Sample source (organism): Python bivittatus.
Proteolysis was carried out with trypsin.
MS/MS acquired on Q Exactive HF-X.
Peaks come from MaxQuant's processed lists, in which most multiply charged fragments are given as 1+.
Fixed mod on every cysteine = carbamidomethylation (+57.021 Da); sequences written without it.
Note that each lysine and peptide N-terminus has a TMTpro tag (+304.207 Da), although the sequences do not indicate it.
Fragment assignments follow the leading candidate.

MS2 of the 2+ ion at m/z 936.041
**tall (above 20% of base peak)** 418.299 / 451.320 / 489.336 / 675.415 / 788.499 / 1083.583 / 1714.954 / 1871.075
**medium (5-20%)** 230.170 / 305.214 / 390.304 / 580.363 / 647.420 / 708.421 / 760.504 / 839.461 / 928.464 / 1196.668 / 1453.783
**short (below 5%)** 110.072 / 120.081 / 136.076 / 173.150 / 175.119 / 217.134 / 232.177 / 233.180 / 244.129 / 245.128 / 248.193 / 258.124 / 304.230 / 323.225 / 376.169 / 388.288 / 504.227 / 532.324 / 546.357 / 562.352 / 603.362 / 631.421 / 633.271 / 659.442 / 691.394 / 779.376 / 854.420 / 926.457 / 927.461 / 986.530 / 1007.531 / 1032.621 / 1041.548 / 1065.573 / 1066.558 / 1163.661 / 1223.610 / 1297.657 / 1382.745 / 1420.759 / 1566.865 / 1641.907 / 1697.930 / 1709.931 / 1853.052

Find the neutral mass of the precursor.
1870.067 Da, obtained as 2 × (m/z − 1.00728).

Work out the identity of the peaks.
451.320 y1; 580.363 y2; 708.421 y3; 839.461 y4; 986.530 y5; 1083.583 y6; 1196.668 y7; 1382.745 y8; 1453.783 y9; 418.299 b1; 489.336 b2; 675.415 b3; 788.499 b4; 1032.621 b6; 1163.661 b7; 1420.759 b9; 562.352 y2-H2O; 691.394 y3-NH3; 1065.573 y6-H2O; 1066.558 y6-NH3; 390.304 a1; 647.420 a3; 760.504 a4; 1871.075 precursor; 217.134 internal PF-CO; 245.128 internal PF; 258.124 internal AW; 376.169 internal PFM; 504.227 internal PFMQ; 633.271 internal PFMQE; 120.081 immonium F; 305.214 intact tag

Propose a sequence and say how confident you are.
IAWIPFMQEK
Assignment confidence: 0.99

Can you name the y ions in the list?
y1, y2, y3, y4, y5, y6, y7, y8 and y9.

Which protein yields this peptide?
Protein O-GlcNAcase (OGA, A0A9F2NBI6), residues 803 to 812.

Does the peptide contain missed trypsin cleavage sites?
There are none.